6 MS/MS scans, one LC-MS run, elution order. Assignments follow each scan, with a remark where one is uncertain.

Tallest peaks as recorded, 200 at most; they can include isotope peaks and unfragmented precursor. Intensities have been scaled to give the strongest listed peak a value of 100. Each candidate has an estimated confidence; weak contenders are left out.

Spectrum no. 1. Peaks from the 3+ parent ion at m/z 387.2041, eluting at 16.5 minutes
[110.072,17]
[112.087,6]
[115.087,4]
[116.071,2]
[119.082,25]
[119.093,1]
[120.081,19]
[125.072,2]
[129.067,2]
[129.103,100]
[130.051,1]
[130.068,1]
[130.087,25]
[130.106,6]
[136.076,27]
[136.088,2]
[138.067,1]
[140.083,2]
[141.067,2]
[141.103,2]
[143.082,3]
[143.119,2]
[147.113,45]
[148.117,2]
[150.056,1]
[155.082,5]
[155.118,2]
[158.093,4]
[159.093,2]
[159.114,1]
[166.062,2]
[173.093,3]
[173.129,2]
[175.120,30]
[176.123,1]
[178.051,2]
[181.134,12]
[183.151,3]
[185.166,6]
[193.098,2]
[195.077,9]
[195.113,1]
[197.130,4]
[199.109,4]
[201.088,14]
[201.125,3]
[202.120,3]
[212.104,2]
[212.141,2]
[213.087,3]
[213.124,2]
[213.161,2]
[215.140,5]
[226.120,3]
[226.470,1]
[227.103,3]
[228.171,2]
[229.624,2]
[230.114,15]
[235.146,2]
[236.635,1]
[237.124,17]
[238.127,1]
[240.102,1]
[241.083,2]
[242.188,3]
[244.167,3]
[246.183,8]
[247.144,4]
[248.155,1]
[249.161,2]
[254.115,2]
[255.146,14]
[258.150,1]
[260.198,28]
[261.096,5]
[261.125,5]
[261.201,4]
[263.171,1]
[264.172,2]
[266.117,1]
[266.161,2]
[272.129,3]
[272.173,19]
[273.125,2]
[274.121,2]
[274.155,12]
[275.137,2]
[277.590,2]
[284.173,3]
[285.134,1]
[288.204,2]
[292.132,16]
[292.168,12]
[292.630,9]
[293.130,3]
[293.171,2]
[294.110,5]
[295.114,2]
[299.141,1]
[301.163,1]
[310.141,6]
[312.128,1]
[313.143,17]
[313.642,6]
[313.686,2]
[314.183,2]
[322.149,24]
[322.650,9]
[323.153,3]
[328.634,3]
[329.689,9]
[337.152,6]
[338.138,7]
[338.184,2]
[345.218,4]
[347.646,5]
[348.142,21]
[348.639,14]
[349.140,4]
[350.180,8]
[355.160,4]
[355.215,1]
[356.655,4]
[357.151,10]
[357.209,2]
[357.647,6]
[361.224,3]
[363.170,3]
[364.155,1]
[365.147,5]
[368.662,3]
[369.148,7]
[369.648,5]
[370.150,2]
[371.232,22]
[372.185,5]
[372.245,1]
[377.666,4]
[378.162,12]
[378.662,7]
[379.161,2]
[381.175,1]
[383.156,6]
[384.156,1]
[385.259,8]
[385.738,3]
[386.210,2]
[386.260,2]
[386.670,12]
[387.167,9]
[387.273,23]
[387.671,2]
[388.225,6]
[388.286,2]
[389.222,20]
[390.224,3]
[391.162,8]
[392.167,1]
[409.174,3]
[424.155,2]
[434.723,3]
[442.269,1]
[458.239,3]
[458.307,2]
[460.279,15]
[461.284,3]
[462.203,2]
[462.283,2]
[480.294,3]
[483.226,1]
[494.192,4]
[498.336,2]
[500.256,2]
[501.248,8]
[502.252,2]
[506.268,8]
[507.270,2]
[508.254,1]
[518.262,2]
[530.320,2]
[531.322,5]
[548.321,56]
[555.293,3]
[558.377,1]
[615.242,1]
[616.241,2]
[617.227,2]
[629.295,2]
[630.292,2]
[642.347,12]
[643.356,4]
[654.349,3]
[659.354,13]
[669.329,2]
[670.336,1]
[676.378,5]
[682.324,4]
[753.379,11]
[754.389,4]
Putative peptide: KYPEE(-18.01)AAELK
How sure: moderate
Could also be: KYPE(-18.01)EAAELK (very low)
Assigned peaks (top candidate): y1-18 (129.10), y1-17 (130.09), imm Y (136.08), y1 (147.11), y1 iso1 (148.12), b3^2 (195.11), y2-18 (242.19), int E(-18.01)AA (254.12), y2 (260.20), y2 iso1 (261.20), a2 (264.17), y5^2 (266.16), b2-18 (274.16), b2-17 (275.14), b2 (292.17), b2 iso1 (293.17), int PEE(-18.01) (338.14), a3 (361.22), y3-18 (371.23), int EE(-18.01)AA (383.16), int EE(-18.01)AA iso1 (384.16), b3 (389.22), b3 iso1 (390.22), int PEE(-18.01)A (409.17), y8^2 (434.72), y4-18 (442.27), y4 (460.28), y4 iso1 (461.28), y4 iso2 (462.28), b4-18 (500.26), b4 (518.26), y5 (531.32), b5 (629.30), y6 (642.35), y6 iso1 (643.36), b6-18 (682.32), y7-18 (753.38), y7-18 iso1 (754.39)

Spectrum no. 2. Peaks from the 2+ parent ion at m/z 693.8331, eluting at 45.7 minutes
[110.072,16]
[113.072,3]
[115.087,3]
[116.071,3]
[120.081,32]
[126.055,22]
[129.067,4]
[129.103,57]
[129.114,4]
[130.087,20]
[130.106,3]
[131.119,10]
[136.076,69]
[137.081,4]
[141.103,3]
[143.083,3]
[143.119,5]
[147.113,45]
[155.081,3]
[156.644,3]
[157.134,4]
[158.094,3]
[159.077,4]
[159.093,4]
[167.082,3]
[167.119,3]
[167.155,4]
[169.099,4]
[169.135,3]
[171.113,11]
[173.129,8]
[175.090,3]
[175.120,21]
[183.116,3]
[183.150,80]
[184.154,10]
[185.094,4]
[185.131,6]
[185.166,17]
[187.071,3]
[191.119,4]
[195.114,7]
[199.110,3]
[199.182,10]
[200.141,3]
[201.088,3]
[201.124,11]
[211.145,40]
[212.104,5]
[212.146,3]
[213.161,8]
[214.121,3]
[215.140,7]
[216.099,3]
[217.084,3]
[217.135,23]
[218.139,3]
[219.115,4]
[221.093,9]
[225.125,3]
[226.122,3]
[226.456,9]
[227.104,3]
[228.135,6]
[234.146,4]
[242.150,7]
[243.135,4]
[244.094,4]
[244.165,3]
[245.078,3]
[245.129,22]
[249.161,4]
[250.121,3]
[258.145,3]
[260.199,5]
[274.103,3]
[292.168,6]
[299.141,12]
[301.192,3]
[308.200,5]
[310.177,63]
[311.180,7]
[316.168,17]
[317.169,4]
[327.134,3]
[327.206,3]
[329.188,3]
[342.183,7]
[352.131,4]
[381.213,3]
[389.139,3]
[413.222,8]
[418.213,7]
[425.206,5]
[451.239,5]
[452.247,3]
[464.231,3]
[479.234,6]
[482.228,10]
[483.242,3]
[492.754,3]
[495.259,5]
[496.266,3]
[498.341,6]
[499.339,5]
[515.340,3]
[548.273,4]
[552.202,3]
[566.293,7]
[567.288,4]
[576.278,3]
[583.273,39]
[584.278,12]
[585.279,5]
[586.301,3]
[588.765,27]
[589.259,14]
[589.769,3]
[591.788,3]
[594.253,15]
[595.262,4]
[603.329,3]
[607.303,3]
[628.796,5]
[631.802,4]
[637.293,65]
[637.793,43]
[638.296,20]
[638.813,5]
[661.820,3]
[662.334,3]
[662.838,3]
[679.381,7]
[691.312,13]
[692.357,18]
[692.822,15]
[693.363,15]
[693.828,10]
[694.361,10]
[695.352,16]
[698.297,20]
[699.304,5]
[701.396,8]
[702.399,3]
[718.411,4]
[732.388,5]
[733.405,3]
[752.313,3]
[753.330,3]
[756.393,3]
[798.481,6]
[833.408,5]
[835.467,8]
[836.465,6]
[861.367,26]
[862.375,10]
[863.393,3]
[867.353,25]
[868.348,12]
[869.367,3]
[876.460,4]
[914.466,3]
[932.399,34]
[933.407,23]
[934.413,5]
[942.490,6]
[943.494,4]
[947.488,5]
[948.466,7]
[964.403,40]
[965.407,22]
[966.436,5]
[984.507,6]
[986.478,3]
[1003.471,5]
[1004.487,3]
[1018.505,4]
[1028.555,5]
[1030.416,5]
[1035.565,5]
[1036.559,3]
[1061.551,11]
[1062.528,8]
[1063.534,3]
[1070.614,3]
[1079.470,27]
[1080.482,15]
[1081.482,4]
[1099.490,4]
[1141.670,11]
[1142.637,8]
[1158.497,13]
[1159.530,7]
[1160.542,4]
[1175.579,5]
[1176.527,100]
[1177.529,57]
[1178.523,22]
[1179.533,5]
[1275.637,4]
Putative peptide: LPPFAYDTGDYK
How sure: moderate
Assigned peaks: imm F (120.08), y1-18 (129.10), y1-17 (130.09), y1-18 iso1 (130.11), imm Y (136.08), imm Y iso1 (137.08), y1 (147.11), int TG (159.08), int PP-28 (167.12), a2 (183.15), a2 iso1 (184.15), int FA-28 (191.12), int PP (195.11), b2 (211.15), b2 iso1 (212.15), int DT (217.08), int PF-28 (217.14), int PF-28 iso1 (218.14), int FA (219.12), int PF (245.13), int DTG (274.10), y2-18 (292.17), b3 (308.20), y2 (310.18), y2 iso1 (311.18), int PFA (316.17), int PFA iso1 (317.17), int PPF (342.18), int PPFA (413.22), y3 (425.21), int PFAY (479.23), y4 (482.23), y5 (583.27), y5 iso1 (584.28), y5 iso2 (585.28), y10^2 (588.77), y11^2 (637.29), y11^2 iso1 (637.79), y11^2 iso2 (638.30), int PPFAYD (691.31), y6 (698.30), y6 iso1 (699.30), y7 (861.37), y7 iso1 (862.38), y8 (932.40), y8 iso1 (933.41), y8 iso2 (934.41), y9 (1079.47), y9 iso1 (1080.48), y9 iso2 (1081.48), y10 (1176.53), y10 iso1 (1177.53), y10 iso2 (1178.52), y10 iso3 (1179.53)

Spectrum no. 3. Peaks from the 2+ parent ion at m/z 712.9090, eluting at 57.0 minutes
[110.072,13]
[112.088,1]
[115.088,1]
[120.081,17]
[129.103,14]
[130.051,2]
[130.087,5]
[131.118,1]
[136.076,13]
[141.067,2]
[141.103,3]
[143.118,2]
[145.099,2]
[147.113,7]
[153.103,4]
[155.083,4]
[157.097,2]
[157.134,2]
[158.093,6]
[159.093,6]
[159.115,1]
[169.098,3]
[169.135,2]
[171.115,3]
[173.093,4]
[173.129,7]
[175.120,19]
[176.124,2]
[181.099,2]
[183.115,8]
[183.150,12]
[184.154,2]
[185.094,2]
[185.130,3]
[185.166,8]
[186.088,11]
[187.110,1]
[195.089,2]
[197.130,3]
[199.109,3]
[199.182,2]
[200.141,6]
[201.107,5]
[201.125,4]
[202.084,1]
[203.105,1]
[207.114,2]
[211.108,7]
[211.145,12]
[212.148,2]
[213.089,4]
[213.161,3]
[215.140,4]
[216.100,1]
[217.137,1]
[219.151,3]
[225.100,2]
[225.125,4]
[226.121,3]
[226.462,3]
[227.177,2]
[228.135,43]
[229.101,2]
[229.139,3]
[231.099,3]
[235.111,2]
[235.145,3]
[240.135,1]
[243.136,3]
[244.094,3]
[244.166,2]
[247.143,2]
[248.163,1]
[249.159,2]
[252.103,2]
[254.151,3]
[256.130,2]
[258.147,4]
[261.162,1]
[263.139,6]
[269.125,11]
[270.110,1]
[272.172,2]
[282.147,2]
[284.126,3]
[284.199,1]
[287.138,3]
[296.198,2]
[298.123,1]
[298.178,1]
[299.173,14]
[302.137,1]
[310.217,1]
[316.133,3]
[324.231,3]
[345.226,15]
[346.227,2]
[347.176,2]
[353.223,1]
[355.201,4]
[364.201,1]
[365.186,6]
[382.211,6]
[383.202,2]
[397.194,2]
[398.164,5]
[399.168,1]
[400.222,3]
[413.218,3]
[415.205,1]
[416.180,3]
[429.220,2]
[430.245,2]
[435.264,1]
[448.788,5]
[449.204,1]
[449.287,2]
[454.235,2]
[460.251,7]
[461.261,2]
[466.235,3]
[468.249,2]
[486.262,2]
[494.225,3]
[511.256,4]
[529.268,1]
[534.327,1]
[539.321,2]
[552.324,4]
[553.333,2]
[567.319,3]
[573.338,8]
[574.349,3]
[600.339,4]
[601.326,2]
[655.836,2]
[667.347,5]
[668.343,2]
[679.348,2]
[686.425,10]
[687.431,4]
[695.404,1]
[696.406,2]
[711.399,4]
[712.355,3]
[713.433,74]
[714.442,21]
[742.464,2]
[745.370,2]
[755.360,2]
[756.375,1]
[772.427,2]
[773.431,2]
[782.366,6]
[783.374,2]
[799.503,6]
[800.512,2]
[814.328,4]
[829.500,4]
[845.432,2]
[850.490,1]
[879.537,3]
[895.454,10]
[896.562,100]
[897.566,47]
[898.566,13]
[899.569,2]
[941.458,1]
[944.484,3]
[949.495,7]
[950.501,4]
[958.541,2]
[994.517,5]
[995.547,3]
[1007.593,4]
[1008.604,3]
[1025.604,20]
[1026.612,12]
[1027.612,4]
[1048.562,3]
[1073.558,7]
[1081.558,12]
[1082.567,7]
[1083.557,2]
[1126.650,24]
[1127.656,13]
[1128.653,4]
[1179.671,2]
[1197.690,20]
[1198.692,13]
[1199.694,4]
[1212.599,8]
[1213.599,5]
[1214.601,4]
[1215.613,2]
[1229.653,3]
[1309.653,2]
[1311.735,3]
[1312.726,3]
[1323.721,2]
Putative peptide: INATEPLLLDAVR
How sure: very high
Share of listed intensity explained: 51%
Assigned peaks: imm R-17 (112.09), int AV-28 (143.12), int AT-28 (145.10), int AT-18 (155.08), y1-17 (158.09), int AV (171.12), int AT (173.09), y1 (175.12), y1 iso1 (176.12), int PL-28 (183.15), int PL-28 iso1 (184.15), int NA (186.09), int LL-28 (199.18), a2 (200.14), int TE-28 (203.11), b2-17 (211.11), int PL (211.15), int PL iso1 (212.15), int TE-18 (213.09), int LL (227.18), b2 (228.14), b2 iso1 (229.14), int TE (231.10), int NAT-18 (269.13), b3-17 (282.15), int ATE-18 (284.13), int NAT (287.14), b3 (299.17), int ATE (302.14), int PLL (324.23), y3 (345.23), y3 iso1 (346.23), b4-18 (382.21), b4 (400.22), int NATE (416.18), y8^2 (448.79), y8^2 iso1 (449.29), y4 (460.25), b5-18 (511.26), b5 (529.27), y5 (573.34), y6 (686.43), y6 iso1 (687.43), y7 (799.50), y7 iso1 (800.51), y8-17 (879.54), y8 (896.56), y8 iso1 (897.57), y8 iso2 (898.57), y8 iso3 (899.57), y9-18 (1007.59), y9-18 iso1 (1008.60), y9 (1025.60), y9 iso1 (1026.61), y9 iso2 (1027.61), y10 (1126.65), y10 iso1 (1127.66), y10 iso2 (1128.65), y11-18 (1179.67), y11 (1197.69), y11 iso1 (1198.69), y11 iso2 (1199.69), y12 (1311.74)

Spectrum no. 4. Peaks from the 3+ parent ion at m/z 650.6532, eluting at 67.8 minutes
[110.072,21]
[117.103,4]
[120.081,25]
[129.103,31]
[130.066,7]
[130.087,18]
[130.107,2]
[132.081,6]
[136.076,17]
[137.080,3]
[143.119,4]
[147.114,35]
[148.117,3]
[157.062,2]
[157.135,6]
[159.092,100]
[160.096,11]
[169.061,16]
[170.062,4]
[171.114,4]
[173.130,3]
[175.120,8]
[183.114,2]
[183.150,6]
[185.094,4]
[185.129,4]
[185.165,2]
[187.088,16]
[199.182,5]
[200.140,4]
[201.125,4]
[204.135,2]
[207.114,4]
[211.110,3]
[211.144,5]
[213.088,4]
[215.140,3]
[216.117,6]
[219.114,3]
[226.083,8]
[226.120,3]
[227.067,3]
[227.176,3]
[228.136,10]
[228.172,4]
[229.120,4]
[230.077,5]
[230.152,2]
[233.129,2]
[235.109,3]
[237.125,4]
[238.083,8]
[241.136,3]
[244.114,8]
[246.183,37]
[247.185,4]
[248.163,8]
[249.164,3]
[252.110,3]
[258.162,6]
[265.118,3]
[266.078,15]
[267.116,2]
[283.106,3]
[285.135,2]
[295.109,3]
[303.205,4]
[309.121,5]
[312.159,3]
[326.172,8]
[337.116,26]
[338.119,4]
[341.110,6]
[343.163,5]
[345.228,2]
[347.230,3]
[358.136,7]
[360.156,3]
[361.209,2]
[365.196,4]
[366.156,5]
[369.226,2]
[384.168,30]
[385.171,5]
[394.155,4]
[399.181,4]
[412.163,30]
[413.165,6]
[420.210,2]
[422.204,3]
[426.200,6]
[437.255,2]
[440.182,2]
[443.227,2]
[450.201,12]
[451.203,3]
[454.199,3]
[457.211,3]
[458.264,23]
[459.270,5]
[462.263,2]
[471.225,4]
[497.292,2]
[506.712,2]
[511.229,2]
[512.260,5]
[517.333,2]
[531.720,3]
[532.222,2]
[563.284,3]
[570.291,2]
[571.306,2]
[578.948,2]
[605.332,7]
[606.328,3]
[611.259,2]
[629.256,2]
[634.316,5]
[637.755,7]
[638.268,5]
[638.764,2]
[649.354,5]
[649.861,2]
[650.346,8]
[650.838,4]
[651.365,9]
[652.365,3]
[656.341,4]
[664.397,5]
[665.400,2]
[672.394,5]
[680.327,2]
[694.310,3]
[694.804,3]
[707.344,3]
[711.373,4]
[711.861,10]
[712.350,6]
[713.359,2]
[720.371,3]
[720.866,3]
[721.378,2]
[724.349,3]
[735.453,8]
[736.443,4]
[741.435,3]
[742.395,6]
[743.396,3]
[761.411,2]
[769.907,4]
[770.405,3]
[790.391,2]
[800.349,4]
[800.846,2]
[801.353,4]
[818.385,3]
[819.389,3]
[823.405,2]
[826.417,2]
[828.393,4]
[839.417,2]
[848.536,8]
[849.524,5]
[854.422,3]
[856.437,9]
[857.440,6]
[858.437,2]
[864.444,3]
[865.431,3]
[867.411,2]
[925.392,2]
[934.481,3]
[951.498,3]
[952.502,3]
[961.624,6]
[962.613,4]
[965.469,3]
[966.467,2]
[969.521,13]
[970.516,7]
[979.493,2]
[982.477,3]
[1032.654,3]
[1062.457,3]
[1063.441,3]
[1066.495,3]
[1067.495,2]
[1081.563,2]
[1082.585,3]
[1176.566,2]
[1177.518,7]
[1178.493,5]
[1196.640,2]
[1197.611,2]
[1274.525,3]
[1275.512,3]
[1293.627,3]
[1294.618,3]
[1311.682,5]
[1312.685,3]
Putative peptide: AN(-17.03)GWVQDNIINHFPDVK
How sure: moderate
Assigned peaks: imm H (110.07), imm F (120.08), y1-18 (129.10), y1-17 (130.09), y1-18 iso1 (130.11), y1 (147.11), y1 iso1 (148.12), imm W (159.09), imm W iso1 (160.10), b2 (169.06), int PD-28 (185.09), int II-28 (199.18), int VQ-28 (200.14), int PD (213.09), b3 (226.08), int II (227.18), int VQ (228.14), y2-18 (228.17), int DN (230.08), y2 (246.18), y2 iso1 (247.19), int NH (252.11), int HF (285.14), int PDV (312.16), int VQD (343.16), int QDN (358.14), int FPD (360.16), y3 (361.21), int INH (365.20), a4 (384.17), a4 iso1 (385.17), b4-18 (394.16), int NHF (399.18), b4 (412.16), b4 iso1 (413.17), y7-17^2 (420.21), y4 (458.26), y4 iso1 (459.27), int QDNI (471.23), b5 (511.23), int INHF (512.26), y5 (605.33), y11^2 (656.34), y12-18^2 (711.37), y12-17^2 (711.86), y12^2 (720.37), y6 (742.40), y6 iso1 (743.40), y13^2 (769.91), y13^2 iso1 (770.41), y7-17 (839.42), y7 (856.44), y7 iso1 (857.44), y7 iso2 (858.44), y8 (969.52), y8 iso1 (970.52), y10 (1196.64), y11 (1311.68), y11 iso1 (1312.69)

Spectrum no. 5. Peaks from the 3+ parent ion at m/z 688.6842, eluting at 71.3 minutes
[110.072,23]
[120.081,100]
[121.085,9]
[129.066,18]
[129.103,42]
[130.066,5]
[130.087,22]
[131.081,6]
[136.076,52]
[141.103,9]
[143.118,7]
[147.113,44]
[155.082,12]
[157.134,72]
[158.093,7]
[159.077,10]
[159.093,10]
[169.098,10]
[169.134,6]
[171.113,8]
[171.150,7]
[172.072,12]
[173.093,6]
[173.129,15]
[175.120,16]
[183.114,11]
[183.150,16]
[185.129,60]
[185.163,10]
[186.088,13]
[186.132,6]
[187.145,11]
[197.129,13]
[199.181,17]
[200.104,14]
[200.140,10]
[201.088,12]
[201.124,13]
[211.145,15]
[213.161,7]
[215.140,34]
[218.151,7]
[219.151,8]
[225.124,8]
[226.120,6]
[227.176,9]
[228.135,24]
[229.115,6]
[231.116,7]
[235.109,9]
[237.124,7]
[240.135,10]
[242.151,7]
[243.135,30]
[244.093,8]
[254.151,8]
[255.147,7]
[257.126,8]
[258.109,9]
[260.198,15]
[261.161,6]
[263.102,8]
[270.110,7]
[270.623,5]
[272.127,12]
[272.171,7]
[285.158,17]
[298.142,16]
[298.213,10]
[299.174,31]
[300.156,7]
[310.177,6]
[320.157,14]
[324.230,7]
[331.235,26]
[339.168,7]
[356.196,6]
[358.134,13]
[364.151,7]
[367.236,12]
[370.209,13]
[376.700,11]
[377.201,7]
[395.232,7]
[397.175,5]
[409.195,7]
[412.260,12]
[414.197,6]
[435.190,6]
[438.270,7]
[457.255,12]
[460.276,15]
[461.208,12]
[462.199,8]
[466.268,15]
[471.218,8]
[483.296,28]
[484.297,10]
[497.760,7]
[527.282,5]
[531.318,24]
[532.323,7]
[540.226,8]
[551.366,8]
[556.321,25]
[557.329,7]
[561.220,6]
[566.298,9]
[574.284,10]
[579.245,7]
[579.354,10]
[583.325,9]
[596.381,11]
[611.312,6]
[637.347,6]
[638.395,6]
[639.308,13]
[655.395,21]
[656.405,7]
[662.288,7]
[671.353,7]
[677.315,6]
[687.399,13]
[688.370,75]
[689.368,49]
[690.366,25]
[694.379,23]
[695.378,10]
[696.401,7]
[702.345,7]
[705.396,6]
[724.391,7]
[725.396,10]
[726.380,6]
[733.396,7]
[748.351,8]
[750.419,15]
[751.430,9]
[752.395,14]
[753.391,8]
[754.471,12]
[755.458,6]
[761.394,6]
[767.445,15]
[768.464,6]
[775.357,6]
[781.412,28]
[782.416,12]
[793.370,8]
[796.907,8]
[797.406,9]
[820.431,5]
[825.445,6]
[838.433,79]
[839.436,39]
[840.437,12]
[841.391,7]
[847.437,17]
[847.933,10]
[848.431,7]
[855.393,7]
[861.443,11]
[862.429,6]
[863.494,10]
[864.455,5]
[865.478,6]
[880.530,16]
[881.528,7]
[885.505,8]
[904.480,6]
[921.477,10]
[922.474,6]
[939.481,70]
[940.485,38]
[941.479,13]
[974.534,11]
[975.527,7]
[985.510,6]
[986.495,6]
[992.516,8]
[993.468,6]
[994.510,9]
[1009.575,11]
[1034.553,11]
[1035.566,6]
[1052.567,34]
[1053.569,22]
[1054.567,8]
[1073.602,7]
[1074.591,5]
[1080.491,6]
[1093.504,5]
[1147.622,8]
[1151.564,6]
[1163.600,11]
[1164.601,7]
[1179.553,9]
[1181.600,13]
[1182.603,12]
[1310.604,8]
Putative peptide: AGELTAAELDSVMVVVANPR plus a sodium ion in place of a proton (+21.982 Da), site not determined
How sure: low
Assigned peaks: b2 (129.07), y1-17 (158.09), y1 (175.12), y2-17 (255.15), b3 (258.11), y2 (272.17), y4 (457.26), y5 (556.32), y5 iso1 (557.33), y6 (655.40), y14-18^2 (752.40), y7 (754.47), y14^2 (761.39), y15^2 (796.91), y15^2 iso1 (797.41), y16-18^2 (838.43), y16^2 (847.44), y16^2 iso1 (847.93), y16^2 iso2 (848.43), y8 (885.51), b10 (993.47), b11 (1080.49), a12 (1151.56), b12 (1179.55), b13 (1310.60)

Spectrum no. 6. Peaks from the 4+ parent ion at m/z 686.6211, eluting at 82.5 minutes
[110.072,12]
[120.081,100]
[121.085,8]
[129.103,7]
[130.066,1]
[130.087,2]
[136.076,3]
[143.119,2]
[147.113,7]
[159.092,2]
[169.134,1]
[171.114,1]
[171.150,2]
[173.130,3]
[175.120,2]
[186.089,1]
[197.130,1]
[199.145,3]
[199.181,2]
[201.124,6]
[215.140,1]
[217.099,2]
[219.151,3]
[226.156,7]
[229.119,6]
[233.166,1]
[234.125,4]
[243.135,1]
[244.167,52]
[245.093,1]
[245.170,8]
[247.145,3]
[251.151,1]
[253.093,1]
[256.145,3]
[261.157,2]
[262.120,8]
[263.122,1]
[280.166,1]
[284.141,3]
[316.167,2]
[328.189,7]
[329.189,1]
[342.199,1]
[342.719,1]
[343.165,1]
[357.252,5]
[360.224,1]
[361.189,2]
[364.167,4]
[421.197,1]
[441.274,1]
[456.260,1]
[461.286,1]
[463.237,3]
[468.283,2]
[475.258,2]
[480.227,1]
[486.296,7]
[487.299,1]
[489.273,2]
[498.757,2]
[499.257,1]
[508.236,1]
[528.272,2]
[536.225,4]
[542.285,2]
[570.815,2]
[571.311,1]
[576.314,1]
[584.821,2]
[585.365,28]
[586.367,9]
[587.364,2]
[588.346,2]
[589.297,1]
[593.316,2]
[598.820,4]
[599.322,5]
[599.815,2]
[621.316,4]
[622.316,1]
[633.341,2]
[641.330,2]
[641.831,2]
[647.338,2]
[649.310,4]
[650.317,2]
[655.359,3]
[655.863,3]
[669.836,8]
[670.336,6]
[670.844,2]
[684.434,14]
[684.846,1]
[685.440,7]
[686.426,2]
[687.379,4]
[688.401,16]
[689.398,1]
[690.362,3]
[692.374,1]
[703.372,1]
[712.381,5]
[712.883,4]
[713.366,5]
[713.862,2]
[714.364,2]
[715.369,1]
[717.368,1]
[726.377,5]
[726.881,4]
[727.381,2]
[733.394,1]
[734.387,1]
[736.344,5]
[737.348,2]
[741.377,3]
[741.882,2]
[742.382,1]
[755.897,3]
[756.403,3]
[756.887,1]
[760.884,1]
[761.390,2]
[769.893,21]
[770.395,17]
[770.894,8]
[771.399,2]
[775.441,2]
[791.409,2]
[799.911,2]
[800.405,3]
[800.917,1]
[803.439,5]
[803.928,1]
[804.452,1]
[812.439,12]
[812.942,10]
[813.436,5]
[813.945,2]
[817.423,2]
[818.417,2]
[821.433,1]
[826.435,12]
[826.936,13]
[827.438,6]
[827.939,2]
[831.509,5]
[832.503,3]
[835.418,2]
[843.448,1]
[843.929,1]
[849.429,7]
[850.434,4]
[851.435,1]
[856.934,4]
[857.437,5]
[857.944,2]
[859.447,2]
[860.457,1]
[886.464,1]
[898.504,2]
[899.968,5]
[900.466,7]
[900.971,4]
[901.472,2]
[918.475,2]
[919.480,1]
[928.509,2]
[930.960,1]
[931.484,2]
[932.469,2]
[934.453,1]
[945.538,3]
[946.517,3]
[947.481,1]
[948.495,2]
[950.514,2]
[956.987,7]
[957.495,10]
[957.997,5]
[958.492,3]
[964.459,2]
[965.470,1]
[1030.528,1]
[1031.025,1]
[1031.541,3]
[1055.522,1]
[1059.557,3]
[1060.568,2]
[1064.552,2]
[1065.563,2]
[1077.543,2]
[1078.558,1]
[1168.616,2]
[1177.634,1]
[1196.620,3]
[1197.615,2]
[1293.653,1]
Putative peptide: unidentified

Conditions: Enzymatic digestion was performed using trypsin. The fragmentation method was HCD.